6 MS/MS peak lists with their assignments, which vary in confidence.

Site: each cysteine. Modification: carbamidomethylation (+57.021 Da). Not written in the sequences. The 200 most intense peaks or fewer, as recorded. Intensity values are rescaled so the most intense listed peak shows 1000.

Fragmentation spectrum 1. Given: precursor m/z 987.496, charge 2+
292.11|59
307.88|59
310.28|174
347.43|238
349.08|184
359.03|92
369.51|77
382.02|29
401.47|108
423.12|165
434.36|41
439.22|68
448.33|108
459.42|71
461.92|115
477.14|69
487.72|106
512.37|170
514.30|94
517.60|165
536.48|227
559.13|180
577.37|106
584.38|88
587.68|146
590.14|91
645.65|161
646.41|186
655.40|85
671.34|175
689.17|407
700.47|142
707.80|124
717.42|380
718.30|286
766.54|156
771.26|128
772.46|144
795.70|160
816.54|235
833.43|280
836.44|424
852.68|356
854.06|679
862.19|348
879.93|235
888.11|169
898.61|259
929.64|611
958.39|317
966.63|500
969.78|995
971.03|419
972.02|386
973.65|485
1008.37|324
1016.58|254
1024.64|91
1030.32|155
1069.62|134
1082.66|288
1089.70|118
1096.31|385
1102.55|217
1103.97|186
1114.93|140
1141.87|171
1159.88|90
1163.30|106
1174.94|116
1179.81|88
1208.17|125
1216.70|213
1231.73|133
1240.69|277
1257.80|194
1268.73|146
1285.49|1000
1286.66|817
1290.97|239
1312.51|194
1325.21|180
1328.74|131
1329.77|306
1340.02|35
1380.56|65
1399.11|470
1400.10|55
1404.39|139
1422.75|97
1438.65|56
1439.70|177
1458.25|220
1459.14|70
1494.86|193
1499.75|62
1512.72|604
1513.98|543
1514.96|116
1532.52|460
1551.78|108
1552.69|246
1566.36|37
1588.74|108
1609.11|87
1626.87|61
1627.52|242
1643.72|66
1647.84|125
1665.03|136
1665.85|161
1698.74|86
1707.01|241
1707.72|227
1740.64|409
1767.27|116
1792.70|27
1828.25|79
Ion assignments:
| m/z | ion |
|---|---|
| 310.28 | y2 |
| 423.12 | y3 |
| 536.48 | y4 |
| 766.54 | y6 |
| 1008.37 | y8 |
| 1285.49 | y10 |
| 1512.72 | y12 |
| 349.08 | b3 |
| 461.92 | b4 |
| 689.17 | b6 |
| 1438.65 | b12 |
| 1551.78 | b13 |
| 292.11 | y2-H2O |
| 1380.56 | y11-H2O |
| 559.13 | b5-NH3 |
| 671.34 | b6-H2O |
| 862.19 | b7-NH3 |
| 1286.66 | y10 13C |
Candidate peptides:
1. SM(+15.99)NINLW(+3.99)SEITELLYK (confidence 85%)
2. another sequence or form (confidence 15%)
PTMs: oxidation on M2 and oxidation to kynurenine on W7 | Calculated mass: 1972.9816 Da | Bond coverage: 8 of 15 | Measured neutral mass: 1972.977 Da

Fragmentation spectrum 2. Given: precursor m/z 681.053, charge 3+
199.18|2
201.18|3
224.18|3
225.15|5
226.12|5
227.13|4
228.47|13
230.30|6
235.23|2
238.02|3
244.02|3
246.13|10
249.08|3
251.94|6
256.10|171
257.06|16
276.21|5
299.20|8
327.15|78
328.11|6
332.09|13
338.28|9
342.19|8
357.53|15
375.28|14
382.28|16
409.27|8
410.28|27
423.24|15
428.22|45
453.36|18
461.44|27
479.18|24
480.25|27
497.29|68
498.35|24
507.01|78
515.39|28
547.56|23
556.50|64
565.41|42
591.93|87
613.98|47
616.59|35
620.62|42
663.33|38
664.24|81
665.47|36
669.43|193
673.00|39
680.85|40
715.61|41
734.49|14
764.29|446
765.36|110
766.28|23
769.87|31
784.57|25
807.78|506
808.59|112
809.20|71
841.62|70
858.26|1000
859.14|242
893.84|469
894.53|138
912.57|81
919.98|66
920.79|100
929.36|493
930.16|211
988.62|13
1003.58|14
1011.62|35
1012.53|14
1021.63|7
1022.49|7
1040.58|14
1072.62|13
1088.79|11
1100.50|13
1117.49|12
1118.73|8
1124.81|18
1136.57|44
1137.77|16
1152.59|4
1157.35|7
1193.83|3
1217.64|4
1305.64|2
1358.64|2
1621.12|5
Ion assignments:
| m/z | ion |
|---|---|
| 461.44 | y5 |
| 784.57 | y8 |
| 841.62 | y9 |
| 912.57 | y10 |
| 1011.62 | y11 |
| 715.61 | y15++ |
| 764.29 | y16++ |
| 807.78 | y17++ |
| 858.26 | y18++ |
| 893.84 | y19++ |
| 929.36 | y20++ |
| 256.10 | b3 |
| 327.15 | b4 |
| 428.22 | b5 |
| 515.39 | b6 |
| 565.41 | b12++ |
| 669.43 | y7-H2O |
| 894.53 | y10-H2O |
| 920.79 | y20-NH3++ |
| 410.28 | b5-H2O |
| 591.93 | b13-H2O++ |
Candidate peptides:
1. (+26.02)-SAAATSPAPHLVAGPLLGTVGK (confidence 90%)
PTMs: an acetaldehyde adduct on the N-terminus | Calculated mass: 2040.1368 Da | Bond coverage: 11 of 21 | Measured neutral mass: 2040.137 Da

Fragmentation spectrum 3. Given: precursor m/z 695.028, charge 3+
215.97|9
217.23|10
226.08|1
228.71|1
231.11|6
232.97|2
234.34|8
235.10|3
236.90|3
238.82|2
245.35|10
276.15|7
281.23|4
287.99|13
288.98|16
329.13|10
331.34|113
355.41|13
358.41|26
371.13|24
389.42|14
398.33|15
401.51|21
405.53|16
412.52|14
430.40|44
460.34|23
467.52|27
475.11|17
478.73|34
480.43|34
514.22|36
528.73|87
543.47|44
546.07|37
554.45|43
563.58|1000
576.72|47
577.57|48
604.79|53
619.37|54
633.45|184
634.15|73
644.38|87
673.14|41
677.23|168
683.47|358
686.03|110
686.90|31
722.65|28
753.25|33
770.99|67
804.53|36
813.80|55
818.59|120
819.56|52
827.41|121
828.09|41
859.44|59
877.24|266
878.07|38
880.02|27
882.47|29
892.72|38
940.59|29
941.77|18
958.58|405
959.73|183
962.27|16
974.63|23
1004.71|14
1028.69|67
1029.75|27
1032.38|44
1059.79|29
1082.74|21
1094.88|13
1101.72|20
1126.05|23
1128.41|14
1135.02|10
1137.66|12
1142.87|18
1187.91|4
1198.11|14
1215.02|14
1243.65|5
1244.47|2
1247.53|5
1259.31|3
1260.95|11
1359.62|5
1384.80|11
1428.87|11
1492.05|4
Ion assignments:
| m/z | ion |
|---|---|
| 331.34 | y3 |
| 430.40 | y4 |
| 543.47 | y5 |
| 644.38 | y6 |
| 818.59 | y8 |
| 1028.69 | y10 |
| 563.58 | y11++ |
| 859.44 | b7 |
| 958.58 | b8 |
| 528.73 | b9++ |
| 633.45 | b11++ |
| 677.23 | b12++ |
| 770.99 | b14++ |
| 827.41 | b15++ |
| 877.24 | b16++ |
| 554.45 | y11-H2O++ |
| 940.59 | b8-H2O |
| 819.56 | y8 13C |
| 941.77 | b8-H2O 13C |
| 959.73 | b8 13C |
| 1029.75 | y10 13C |
Candidate peptides:
1. LSSW(+31.99)HTDVPPISSTLVPSK (confidence 75%)
2. another sequence or form (confidence 25%)
Measured neutral mass: 2082.062 Da

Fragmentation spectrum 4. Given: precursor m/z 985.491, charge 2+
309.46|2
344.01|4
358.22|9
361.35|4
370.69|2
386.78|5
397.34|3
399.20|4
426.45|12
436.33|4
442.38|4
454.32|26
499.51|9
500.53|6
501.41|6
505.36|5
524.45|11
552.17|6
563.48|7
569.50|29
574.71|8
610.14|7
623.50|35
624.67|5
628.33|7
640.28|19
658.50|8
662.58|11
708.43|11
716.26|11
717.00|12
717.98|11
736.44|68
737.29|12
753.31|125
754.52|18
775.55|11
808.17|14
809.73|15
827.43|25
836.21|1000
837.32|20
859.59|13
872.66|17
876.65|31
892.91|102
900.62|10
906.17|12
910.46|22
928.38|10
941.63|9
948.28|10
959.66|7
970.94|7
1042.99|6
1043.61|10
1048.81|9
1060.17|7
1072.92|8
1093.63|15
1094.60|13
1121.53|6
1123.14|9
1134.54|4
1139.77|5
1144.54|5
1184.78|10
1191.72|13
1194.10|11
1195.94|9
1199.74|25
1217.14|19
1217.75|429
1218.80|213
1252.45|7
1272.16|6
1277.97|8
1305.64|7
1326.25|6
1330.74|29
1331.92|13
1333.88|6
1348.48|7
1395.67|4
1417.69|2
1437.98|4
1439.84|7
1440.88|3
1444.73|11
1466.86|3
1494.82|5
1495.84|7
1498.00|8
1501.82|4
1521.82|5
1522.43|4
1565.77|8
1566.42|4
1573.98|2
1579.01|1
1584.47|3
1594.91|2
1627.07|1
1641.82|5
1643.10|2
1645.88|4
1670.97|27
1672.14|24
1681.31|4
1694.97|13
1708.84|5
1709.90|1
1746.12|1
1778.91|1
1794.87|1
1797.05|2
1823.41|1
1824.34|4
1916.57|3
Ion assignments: nothing assigned
Candidate peptides: no confident match
Measured neutral mass: 1968.967 Da

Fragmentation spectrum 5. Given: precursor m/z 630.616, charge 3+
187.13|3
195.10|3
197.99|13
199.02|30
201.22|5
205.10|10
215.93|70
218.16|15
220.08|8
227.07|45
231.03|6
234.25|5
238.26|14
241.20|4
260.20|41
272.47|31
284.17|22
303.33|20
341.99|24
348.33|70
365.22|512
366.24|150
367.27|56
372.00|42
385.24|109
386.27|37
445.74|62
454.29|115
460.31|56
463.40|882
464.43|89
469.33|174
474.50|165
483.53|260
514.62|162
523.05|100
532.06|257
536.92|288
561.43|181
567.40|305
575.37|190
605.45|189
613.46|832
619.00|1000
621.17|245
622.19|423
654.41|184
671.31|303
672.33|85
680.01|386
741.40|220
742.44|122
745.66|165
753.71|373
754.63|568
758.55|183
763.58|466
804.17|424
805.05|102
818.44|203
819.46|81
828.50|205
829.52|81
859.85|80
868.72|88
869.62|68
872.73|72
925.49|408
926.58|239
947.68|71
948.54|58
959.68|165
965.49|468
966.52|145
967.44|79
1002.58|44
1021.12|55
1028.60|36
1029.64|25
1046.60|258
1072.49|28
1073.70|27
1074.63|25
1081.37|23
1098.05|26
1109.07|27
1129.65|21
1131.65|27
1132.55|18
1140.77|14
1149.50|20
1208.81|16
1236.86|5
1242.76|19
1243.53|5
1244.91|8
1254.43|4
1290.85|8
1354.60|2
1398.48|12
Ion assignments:
| m/z | ion |
|---|---|
| 365.22 | y2 |
| 567.40 | y4 |
| 654.41 | y5 |
| 741.40 | y6 |
| 828.50 | y7 |
| 925.49 | y8 |
| 463.40 | y8++ |
| 1072.49 | y9 |
| 536.92 | y9++ |
| 680.01 | y12++ |
| 753.71 | y13++ |
| 804.17 | y14++ |
| 868.72 | y15++ |
| 284.17 | b3 |
| 385.24 | b4 |
| 818.44 | b8 |
| 965.49 | b9 |
| 483.53 | b9++ |
| 532.06 | b10++ |
| 1149.50 | b11 |
| 575.37 | b11++ |
| 619.00 | b12++ |
| 763.58 | b15++ |
| 348.33 | y2-NH3 |
| 474.50 | b9-H2O++ |
| 523.05 | b10-H2O++ |
| 1131.65 | b11-H2O |
| 754.63 | b15-H2O++ |
| 366.24 | y2 13C |
| 386.27 | b4 13C |
| 742.44 | y6 13C |
| 819.46 | b8 13C |
| 829.52 | y7 13C |
| 926.58 | y8 13C |
| 966.52 | b9 13C |
Candidate peptides:
1. GPETM(+15.99)ASKFPSSSSDW(+3.99)R (confidence 90%)
PTMs: oxidation on M5 and oxidation to kynurenine on W16 | Calculated mass: 1888.8261 Da | Bond coverage: 11 of 16 | Measured neutral mass: 1888.826 Da

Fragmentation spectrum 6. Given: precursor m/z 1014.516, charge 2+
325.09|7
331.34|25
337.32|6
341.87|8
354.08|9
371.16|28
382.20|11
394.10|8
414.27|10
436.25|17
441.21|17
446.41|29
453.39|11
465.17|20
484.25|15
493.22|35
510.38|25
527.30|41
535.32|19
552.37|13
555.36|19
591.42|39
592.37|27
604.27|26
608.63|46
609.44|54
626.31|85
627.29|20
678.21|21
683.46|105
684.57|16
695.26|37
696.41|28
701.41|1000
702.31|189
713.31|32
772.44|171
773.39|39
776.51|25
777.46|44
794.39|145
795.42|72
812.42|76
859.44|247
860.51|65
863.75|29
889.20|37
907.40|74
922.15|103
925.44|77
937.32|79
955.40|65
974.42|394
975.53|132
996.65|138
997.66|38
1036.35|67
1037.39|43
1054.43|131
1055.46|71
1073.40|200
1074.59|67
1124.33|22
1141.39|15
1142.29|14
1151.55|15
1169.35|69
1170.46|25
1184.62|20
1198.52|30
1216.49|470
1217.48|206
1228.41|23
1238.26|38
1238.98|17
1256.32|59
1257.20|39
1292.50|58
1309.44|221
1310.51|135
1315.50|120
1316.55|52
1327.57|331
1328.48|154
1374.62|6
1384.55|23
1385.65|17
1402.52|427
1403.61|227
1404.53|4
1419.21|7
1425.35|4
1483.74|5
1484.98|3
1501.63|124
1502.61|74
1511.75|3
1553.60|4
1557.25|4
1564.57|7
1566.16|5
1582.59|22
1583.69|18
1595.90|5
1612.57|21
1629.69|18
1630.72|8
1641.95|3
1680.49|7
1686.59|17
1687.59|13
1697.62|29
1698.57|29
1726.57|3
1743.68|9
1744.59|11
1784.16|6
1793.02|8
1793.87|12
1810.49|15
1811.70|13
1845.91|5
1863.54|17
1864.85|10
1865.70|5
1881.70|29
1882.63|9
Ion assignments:
| m/z | ion |
|---|---|
| 331.34 | y3 |
| 604.27 | y6 |
| 701.41 | y7 |
| 772.44 | y8 |
| 859.44 | y9 |
| 974.42 | y10 |
| 1073.40 | y11 |
| 1216.49 | y12 |
| 1315.50 | y13 |
| 1402.52 | y14 |
| 1501.63 | y15 |
| 922.15 | y19++ |
| 527.30 | b6 |
| 626.31 | b7 |
| 713.31 | b8 |
| 812.42 | b9 |
| 955.40 | b10 |
| 1054.43 | b11 |
| 1169.35 | b12 |
| 1327.57 | b14 |
| 1582.59 | b17 |
| 1697.62 | b18 |
| 1881.70 | b20 |
| 683.46 | y7-H2O |
| 1198.52 | y12-H2O |
| 1384.55 | y14-H2O |
| 695.26 | b8-H2O |
| 794.39 | b9-H2O |
| 937.32 | b10-H2O |
| 1036.35 | b11-H2O |
| 1309.44 | b14-H2O |
| 371.16 | a5 |
| 627.29 | b7 13C |
| 684.57 | y7-H2O 13C |
| 702.31 | y7 13C |
| 773.39 | y8 13C |
| 860.51 | y9 13C |
| 975.53 | y10 13C |
| 1074.59 | y11 13C |
| 1170.46 | b12 13C |
| 1217.48 | y12 13C |
| 1316.55 | y13 13C |
| 1328.48 | b14 13C |
| 1403.61 | y14 13C |
| 1502.61 | y15 13C |
| 1583.69 | b17 13C |
| 1698.57 | b18 13C |
| 1882.63 | b20 13C |
Candidate peptides:
1. GQVGGQVSVE(+14.02)VDSAPGTDLAK (confidence 90%)
PTMs: methylation on E10 | Calculated mass: 2027.0171 Da | Bond coverage: 14 of 20 | Measured neutral mass: 2027.017 Da

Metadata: Species sampled: Homo sapiens. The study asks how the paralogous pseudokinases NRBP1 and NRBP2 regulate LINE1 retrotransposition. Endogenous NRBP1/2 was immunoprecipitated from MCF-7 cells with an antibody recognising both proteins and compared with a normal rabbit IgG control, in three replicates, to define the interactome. The proteins had been digested by trypsin. The fragment scans are low resolution (about ±0.5 m/z).